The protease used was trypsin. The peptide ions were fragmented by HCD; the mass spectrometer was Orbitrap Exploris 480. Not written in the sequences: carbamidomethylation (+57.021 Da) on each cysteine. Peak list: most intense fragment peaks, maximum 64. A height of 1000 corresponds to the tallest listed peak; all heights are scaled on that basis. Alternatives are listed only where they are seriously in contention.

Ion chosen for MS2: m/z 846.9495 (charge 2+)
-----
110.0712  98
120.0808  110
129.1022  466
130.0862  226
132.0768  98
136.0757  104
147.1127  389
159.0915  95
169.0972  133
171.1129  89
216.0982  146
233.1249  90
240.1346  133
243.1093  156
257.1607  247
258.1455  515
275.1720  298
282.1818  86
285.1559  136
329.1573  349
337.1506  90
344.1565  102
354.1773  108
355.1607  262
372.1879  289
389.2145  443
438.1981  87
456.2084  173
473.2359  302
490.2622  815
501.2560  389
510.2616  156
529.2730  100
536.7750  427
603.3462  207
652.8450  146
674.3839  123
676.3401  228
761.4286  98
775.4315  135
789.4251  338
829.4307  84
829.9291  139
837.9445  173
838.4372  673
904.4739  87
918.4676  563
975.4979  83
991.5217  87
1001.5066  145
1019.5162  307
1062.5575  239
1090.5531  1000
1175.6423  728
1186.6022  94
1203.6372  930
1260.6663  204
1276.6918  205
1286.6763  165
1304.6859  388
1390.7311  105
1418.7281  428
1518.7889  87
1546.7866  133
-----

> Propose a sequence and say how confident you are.
RGDLSFLETAITNQK, probability 0.99

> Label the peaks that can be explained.
120.0808 [imm. F], 129.1022 [y1-H2O], 130.0862 [y1-NH3], 147.1127 [y1], 216.0982 [int(TN)], 243.1093 [int(NQ)], 257.1607 [y2-H2O], 258.1455 [y2-NH3], 275.1720 [y2], 329.1573 [b3], 344.1565 [int(TNQ)], 372.1879 [y3-NH3], 389.2145 [y3], 473.2359 [y4-NH3], 490.2622 [y4], 501.2560 [b9-H2O²⁺], 510.2616 [b9²⁺], 529.2730 [b5], 536.7750 [b10-H2O²⁺], 603.3462 [y5], 652.8450 [b12²⁺], 674.3839 [y6], 676.3401 [b6], 761.4286 [a7], 775.4315 [y7], 789.4251 [b7], 837.9445 [precursor-H2O²⁺], 838.4372 [precursor-NH3²⁺], 904.4739 [y8], 918.4676 [b8], 991.5217 [a9], 1001.5066 [b9-H2O], 1019.5162 [b9], 1062.5575 [a10], 1090.5531 [b10], 1175.6423 [a11], 1186.6022 [b11-NH3], 1203.6372 [b11], 1276.6918 [a12], 1286.6763 [b12-H2O], 1304.6859 [b12], 1390.7311 [a13], 1418.7281 [b13], 1518.7889 [y14-H2O], 1546.7866 [b14]